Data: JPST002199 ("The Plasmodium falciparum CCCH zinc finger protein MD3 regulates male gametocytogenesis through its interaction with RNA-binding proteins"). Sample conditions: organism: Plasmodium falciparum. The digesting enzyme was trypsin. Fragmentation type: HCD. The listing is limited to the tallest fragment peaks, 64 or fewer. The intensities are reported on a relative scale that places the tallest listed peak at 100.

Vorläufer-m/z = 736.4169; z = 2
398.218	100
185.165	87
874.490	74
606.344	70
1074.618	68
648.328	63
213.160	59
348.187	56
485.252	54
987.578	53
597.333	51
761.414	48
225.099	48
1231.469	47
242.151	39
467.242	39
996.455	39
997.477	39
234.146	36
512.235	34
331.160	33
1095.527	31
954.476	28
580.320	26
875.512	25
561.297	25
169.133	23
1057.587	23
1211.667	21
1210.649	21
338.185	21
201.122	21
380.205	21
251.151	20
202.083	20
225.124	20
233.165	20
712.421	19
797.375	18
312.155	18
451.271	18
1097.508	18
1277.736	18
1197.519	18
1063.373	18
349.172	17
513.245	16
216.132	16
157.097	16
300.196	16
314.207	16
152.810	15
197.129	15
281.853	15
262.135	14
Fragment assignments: {"234.146": "y2", "348.187": "y3", "561.297": "y5", "648.328": "y6", "761.414": "y7", "874.490": "y8", "987.578": "y9", "1074.618": "y10", "1211.667": "y11", "606.344": "y11++", "398.218": "b3", "485.252": "b4", "216.132": "y2-H2O", "331.160": "y3-NH3", "1057.587": "y10-NH3", "597.333": "y11-H2O++", "380.205": "b3-H2O", "467.242": "b4-H2O", "580.320": "b5-H2O", "233.165": "a2", "201.122": "internal SI", "202.083": "internal SN", "225.099": "internal HS", "251.151": "internal LH", "314.207": "internal SII", "338.185": "internal LHS"}
Candidate peptides: {"FLHSIIISNVNSK": 0.99}
Calculated mass: 1470.8195 Da; Explained intensity: 58%; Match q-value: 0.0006
Likely also present: VLSPVDSGNKLVAEGNLYSDK (3+), giving b2 213.160, y3 349.172, y4 512.235, y9 996.455, y10 1095.527